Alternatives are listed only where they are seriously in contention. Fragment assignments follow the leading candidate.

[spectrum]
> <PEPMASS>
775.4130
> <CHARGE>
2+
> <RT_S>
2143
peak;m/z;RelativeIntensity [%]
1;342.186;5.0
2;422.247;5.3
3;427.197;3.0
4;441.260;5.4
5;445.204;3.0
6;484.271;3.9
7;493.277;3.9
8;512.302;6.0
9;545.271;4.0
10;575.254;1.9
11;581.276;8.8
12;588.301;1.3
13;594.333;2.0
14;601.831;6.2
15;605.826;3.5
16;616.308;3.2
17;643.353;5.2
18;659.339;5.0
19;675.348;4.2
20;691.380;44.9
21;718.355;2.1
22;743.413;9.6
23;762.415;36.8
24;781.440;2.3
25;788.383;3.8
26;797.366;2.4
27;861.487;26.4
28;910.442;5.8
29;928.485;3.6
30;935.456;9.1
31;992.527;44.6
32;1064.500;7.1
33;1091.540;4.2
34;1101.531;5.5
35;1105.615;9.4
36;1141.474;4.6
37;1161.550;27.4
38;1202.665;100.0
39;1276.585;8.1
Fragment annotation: y3 = 422.247, y4 = 493.277, y5 = 594.333, y6 = 691.380, y7 = 762.415, y8 = 861.487, y9 = 992.527, y10 = 1105.615, y11 = 1202.665, y11(2+) = 601.831, y12(2+) = 675.348, b4 = 445.204, y12-64(2+) = 643.353, b4-18 = 427.197, parent-64(2+) = 743.413, PIM internal = 342.186, PTAFQ internal = 545.271
Top candidate: ISM[Oxidation]PIMVAPTAFQK, probability 0.99
Modifications: oxidation on M3
Precursor error: +4.5 ppm
Bonds covered: 10 of 13
Observed mass: 1548.811 Da
Probably co-isolated: AAEDPEFETFYTK (2+, m/z 774.35): y5 = 659.339, y6 = 788.383, y7 = 935.456, y8 = 1064.500, y9 = 1161.550, y10 = 1276.585

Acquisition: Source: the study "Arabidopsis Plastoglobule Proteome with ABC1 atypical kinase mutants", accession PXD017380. Material from Arabidopsis thaliana was analysed. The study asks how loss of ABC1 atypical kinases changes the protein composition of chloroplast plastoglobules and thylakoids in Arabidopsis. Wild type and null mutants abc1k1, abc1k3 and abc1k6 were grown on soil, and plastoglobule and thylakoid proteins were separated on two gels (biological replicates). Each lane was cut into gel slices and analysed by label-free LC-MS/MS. Conditions of this sample: strain: Col-0; time: 2.5 weeks growth; medium: soil, 16 hour photoperiod. enzyme=trypsin. The data come from Q Exactive.